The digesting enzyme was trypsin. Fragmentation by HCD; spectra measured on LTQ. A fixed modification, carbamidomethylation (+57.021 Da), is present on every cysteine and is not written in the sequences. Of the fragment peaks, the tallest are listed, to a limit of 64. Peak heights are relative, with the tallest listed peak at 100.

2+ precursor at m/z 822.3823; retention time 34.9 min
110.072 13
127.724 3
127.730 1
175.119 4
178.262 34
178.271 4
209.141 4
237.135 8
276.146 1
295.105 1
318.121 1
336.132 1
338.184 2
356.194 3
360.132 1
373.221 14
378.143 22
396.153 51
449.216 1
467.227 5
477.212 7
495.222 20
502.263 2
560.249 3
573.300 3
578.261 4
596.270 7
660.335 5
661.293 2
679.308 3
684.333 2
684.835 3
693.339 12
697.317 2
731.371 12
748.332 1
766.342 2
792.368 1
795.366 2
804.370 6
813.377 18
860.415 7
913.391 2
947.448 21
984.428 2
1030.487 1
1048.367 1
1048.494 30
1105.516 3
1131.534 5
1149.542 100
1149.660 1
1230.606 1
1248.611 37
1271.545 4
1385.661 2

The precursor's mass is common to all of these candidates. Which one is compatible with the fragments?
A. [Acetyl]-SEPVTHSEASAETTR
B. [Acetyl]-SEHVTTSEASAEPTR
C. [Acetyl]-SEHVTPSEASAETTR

B, namely [Acetyl]-SEHVTTSEASAEPTR. b and y ions with a match: 3 for A, 20 for B and 9 for C.

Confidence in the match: confident
Explained peaks: y_1 = 175.119, y_3 = 373.221, y_4 = 502.263, y_5 = 573.300, y_6 = 660.335, y_7 = 731.371, y_8 = 860.415, y_9 = 947.448, y_10 = 1048.494, y_11 = 1149.542, y_12 = 1248.611, y_13 = 1385.661, y_13++ = 693.339, b_3 = 396.153, b_4 = 495.222, b_5 = 596.270, b_6 = 697.317, b_8 = 913.391, b_9 = 984.428, b_12 = 1271.545, y_3-NH3 = 356.194, y_10-H2O = 1030.487, y_11-H2O = 1131.534, y_12-H2O = 1230.606, y_13-H2O++ = 684.333, b_3-H2O = 378.143, b_4-H2O = 477.212, b_5-H2O = 578.261, b_6-H2O = 679.308, b_7-H2O = 766.342, a_4 = 467.227, precursor-H2O++ = 813.377, internal HV-CO = 209.141, internal HV = 237.135, internal HVT = 338.184, Imm-H = 110.072, y_13-H2O++ isotope = 684.835